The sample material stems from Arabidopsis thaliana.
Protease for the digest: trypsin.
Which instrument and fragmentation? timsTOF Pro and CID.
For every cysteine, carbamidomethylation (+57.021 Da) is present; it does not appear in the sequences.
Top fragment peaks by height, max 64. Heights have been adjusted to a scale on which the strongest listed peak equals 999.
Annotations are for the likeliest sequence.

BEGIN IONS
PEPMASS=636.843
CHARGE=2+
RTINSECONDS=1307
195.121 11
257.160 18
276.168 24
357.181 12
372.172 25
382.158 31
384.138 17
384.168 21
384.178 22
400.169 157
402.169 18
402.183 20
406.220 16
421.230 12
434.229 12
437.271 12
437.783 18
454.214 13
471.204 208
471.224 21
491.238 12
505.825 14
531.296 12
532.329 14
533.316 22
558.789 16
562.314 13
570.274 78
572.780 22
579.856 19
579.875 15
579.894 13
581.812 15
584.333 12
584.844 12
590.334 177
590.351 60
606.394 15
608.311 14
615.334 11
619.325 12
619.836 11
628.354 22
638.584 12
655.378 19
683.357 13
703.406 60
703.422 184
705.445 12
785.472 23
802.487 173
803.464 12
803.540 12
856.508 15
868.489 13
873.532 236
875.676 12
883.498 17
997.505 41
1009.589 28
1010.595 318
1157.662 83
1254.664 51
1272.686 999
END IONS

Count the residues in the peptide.
Number of residues: 11.

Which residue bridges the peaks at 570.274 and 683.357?
Spacing 113.083 -> leucine or isoleucine (L/I), residue mass 113.084.

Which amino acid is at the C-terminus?
It is arginine (R).

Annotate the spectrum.
1272.686: p; 1010.595: y9; 873.532: y8; 471.204: b4; 590.334: y5; 802.487: y7; 400.169: b3; 1157.662: y10; 570.274: b5; 703.406: y6; 997.505: b9; 382.158: b3-H2O; 372.172: a3; 276.168: y2; 785.472: y7-NH3; 533.316: y4; 856.508: y8-NH3; 683.357: b6; 868.489: b8; 437.271: y8 2+

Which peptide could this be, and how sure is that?
DFHAVIGKETR
Estimated probability: 99%
Alternative assignments: -

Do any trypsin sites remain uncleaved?
1: after K8.

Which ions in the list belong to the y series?
y2, y4, y5, y6, y7, y8, y9 and y10.